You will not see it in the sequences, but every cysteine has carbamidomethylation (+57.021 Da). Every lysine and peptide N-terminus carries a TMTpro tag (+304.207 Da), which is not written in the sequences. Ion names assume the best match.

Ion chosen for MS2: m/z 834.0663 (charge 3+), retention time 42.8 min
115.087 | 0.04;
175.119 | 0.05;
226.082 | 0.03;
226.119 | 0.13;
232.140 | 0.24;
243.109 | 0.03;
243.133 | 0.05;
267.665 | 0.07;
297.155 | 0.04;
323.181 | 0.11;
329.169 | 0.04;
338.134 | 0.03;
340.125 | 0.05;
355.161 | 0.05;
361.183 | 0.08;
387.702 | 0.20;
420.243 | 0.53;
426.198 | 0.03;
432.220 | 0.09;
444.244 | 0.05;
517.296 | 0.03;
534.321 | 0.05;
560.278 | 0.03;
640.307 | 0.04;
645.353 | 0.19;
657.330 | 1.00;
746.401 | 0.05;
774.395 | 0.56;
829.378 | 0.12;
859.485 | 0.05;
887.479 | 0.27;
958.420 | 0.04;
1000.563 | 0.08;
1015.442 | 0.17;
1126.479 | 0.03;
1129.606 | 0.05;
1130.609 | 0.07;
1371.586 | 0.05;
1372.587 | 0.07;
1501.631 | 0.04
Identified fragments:
175.119  y1
232.140  y2
361.183  y3
432.220  y4
560.278  y5
657.330  y6
329.169  y6++
829.378  y8
958.420  y9
1015.442  y10
1371.586  y14
420.243  b1
517.296  b2
645.353  b3
774.395  b4
887.479  b5
1000.563  b6
1129.606  b7
640.307  y6-NH3
1126.479  y11-NH3
746.401  a4
859.485  a5
226.119  int PQ
243.109  int NQ
243.133  int EL
297.155  int PQA
355.161  int PQE
426.198  int PQAE
1130.609  b7 iso1
1372.587  y14 iso1
Candidate: DPQELLEGGNQGEGDPQAEGR, probability 99%
Calculated mass: 2499.1798 Da; Precursor mass error: -1.1 ppm; Matched intensity: 86%; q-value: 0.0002; Residues whose order the peaks leave open: G8-Q11, G14-D15

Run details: Sample origin: Homo sapiens. The study extends TMTpro isobaric tagging to a 35-plex set by adding deuterium-containing reporter variants, normalising non-deuterated and deuterated channels as separate sub-plexes joined by a bridge channel. The approach was applied to compare protein expression between human cell lines and to a cysteine chemoproteomics experiment for compounds binding Pin1 cysteine-113. Sample conditions: material: cells. Cleavage enzyme: trypsin. Fragmentation technique: HCD.